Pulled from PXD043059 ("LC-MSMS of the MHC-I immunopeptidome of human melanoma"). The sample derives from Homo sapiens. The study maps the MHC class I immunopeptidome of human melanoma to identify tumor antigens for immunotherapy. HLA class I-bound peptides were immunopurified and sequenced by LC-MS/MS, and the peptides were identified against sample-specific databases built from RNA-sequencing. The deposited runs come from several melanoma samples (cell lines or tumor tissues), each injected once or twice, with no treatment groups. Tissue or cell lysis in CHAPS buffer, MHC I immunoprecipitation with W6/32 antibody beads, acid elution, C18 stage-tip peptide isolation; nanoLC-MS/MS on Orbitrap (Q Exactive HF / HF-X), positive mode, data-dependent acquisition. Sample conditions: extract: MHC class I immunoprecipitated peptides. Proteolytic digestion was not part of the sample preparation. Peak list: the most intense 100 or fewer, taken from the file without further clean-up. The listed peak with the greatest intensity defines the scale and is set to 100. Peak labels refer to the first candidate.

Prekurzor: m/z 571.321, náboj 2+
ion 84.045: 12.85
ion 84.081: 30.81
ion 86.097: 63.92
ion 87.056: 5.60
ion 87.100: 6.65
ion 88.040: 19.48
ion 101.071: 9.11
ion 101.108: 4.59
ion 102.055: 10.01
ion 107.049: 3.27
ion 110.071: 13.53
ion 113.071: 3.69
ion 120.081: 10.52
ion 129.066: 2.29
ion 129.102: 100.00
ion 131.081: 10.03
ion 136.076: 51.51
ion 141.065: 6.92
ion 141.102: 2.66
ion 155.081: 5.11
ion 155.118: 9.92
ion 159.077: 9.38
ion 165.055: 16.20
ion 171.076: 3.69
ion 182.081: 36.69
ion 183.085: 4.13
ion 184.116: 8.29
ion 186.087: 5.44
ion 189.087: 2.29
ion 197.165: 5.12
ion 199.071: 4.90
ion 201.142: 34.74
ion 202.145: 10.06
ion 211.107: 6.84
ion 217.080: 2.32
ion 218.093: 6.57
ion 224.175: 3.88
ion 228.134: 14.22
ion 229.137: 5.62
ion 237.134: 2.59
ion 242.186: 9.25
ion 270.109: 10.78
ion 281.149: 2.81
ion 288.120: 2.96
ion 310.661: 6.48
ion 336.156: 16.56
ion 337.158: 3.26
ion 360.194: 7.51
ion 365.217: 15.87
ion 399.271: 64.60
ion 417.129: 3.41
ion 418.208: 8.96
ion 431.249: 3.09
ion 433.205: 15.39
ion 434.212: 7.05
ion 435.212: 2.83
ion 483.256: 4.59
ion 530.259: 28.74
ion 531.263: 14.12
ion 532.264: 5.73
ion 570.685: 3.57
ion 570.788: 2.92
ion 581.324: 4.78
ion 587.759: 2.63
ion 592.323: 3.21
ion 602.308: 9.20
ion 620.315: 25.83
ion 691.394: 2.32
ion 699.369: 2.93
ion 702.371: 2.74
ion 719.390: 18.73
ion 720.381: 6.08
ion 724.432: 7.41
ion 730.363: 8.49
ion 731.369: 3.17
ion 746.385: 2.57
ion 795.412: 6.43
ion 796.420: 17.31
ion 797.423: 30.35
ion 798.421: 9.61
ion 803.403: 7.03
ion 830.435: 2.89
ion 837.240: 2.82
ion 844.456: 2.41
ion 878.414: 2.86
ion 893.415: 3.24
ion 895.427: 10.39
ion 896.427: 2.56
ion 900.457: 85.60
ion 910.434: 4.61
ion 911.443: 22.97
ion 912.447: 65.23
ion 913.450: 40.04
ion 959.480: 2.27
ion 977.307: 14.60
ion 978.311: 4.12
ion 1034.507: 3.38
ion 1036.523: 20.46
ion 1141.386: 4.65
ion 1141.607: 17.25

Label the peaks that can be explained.
900.457 y8, 86.097 immonium L/I, 136.076 immonium Y, 182.081 y1, 84.081 immonium K-NH3, 620.315 internal PGSIQH, 110.071 immonium H, 84.045 immonium Q-NH3, 242.186 b2, 101.071 immonium Q, 418.208 y3, 724.432 b7, 803.403 y7, 87.100 immonium L/I isotope, 101.108 a1, 483.256 internal PGSIQ, 183.085 y1 isotope, 224.175 b2-H2O, 431.249 b8++, 281.149 y2, 746.385 y6

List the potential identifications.
KLPGSIQHVY
Match probability: 99%
Runners-up: n/a

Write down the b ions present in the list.
b2, b7 and b8.

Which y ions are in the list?
y1, y2, y3, y6, y7 and y8.